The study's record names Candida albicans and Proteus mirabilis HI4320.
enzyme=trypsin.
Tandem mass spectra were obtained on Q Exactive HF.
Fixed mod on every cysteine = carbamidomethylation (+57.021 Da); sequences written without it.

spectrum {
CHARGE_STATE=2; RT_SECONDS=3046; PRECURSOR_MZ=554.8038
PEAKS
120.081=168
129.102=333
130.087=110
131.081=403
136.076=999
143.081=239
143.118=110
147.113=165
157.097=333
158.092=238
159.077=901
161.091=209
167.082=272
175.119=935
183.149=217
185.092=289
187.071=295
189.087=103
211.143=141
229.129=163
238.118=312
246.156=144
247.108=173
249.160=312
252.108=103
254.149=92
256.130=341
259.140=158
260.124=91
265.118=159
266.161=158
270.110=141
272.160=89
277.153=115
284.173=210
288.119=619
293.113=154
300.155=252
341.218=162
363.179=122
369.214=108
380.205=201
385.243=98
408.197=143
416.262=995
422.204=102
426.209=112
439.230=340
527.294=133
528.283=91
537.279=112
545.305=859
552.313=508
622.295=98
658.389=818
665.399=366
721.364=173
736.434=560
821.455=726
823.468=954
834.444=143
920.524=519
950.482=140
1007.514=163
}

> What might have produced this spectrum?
{"STPSALLYTR": "confident, 99%"}

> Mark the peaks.
Imm-Y = 136.076, y7 = 823.468, y1 = 175.119, y6 = 736.434, y8 = 920.524, y4 = 552.313, y5 = 665.399, int(PSA) = 256.130, y3 = 439.230, int(PSA-H2O) = 238.118, y1-NH3 = 158.092, a2 = 161.091, y2-NH3 = 259.140, int(PSAL) = 369.214, b2 = 189.087, y3-NH3 = 422.204, int(SALL) = 385.243, int(SAL-H2O) = 254.149, int(SAL) = 272.160
Looks chimeric with: TGEYLEGIAR/2 at m/z 554.79, with b2 = 159.077, y2 = 246.156, b3 = 288.119, y4 = 416.262, y5 = 545.305, y6 = 658.389, y7 = 821.455, y9 = 1007.514